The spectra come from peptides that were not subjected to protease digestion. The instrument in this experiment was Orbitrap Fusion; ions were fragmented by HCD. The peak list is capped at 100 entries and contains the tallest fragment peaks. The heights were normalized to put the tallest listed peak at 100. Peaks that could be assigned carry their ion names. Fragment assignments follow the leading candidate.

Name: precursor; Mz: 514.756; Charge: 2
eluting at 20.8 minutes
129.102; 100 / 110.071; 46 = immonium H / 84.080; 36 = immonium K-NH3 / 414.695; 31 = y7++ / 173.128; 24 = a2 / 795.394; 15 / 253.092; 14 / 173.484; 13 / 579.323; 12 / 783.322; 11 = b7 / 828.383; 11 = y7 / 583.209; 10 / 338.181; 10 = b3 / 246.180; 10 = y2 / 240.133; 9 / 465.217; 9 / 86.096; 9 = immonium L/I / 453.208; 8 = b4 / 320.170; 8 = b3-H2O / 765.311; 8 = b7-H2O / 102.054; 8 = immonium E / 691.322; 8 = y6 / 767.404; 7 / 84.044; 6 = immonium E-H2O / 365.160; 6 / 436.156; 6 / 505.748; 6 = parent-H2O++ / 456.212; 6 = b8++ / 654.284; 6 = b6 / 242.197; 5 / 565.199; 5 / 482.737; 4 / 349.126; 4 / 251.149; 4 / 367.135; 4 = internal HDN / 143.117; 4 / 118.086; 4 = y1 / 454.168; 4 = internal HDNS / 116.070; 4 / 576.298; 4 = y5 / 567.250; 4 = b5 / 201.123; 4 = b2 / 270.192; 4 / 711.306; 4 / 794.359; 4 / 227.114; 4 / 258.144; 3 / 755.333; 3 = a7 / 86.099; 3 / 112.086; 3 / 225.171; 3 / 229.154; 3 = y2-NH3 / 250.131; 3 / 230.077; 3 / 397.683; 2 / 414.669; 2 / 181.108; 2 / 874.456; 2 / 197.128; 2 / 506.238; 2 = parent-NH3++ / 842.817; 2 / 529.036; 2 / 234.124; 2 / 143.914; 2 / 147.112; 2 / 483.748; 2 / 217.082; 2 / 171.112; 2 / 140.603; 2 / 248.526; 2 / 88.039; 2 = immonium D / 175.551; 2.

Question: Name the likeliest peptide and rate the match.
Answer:
#1 SLHDNSEKV [0.99]

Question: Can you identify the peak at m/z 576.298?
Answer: The peak at m/z 576.298 is y5: the last 5 residues (NSEKV), charge 1+.

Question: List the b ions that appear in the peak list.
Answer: b2, b3, b4, b5, b6, b7 and b8.